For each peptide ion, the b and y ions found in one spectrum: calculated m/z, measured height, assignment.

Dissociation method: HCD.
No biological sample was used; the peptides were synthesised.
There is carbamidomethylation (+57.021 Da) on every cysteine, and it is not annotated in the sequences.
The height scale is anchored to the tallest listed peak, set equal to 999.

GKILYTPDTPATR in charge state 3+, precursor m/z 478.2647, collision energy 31
175.119,170 [y1+]
186.124,170 [b2+]
222.632,440 [y4++]
273.156,50 [y5++]
276.167,80 [y2+]
299.208,90 [b3+]
338.705,40 [b6++]
347.204,190 [y3+]
379.196,370 [y7++]
412.292,130 [b4+]
429.719,50 [y8++]
444.257,999 [y4+]
545.304,350 [y5+]
575.355,170 [b5+]
660.331,220 [y6+]
676.403,160 [b6+]
757.384,300 [y7+]
888.483,90 [b8+]
989.530,20 [b9+]

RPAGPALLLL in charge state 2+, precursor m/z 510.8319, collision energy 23
132.102,90 [y1+]
245.186,460 [y2+]
332.200,160 [b7++]
358.270,40 [y3+]
388.742,999 [b8++]
445.285,759 [b9++]
550.310,30 [b6+]
663.394,320 [b7+]
776.478,899 [b8+]
889.562,130 [b9+]

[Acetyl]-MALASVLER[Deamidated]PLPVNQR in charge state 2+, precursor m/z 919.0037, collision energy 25
175.119,50 [y1+]
245.095,80 [b2+]
303.178,20 [y2+]
358.180,430 [b3+]
417.220,150 [y3+]
429.217,549 [b4+]
516.249,130 [b5+]
613.342,659 [y5+]
615.317,120 [b6+]
726.426,20 [y6+]
728.401,280 [b7+]
823.478,999 [y7+]
857.444,280 [b8+]
980.564,190 [y8+]
1014.529,120 [b9+]
1109.606,230 [y9+]
1222.690,360 [y10+]
1224.666,60 [b11+]
1321.759,110 [y11+]
1408.791,160 [y12+]
1479.828,170 [y13+]

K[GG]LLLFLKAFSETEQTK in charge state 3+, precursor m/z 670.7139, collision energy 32
147.113,340 [y1+]
248.160,250 [y2+]
356.229,260 [b2+]
376.219,170 [y3+]
469.313,340 [b3+]
505.262,130 [y4+]
521.345,110 [b8++]
582.397,200 [b4+]
584.796,400 [y10++]
606.309,360 [y5+]
641.338,250 [y11++]
714.872,330 [y12++]
729.466,330 [b5+]
735.352,270 [y6+]
771.414,539 [y13++]
822.384,929 [y7+]
827.956,899 [y14++]
842.550,340 [b6+]
969.452,809 [y8+]
1040.490,999 [y9+]
1168.584,370 [y10+]
1281.668,120 [y11+]
1428.737,80 [y12+]